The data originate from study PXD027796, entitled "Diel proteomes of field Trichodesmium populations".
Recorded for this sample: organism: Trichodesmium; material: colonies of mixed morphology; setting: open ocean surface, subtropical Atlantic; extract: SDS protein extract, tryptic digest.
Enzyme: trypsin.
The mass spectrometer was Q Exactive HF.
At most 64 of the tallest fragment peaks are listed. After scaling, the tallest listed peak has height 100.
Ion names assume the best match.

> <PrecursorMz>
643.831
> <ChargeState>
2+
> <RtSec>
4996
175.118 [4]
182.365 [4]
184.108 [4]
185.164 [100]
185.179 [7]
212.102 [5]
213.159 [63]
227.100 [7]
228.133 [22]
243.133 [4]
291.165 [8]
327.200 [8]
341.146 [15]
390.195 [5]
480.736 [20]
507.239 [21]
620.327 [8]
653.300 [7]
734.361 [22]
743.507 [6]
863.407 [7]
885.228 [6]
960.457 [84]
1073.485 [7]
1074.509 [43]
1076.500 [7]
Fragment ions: int(NP-CO) (184.108), a2 (185.164), int(NP) (212.102), b2 (213.159), int(PE) (227.100), int(IN) (228.133), b3 (327.200), int(NPE) (341.146), y8^2+ (480.736), y4 (507.239), y5 (620.327), y6 (734.361), y7 (863.407), y8 (960.457), y9 (1074.509)
Peptide candidates:
  VINPENLSE(+57.02)SK: 0.40
  VINPENLSESK(+57.02): 0.25
Neutral mass: 1285.647 Da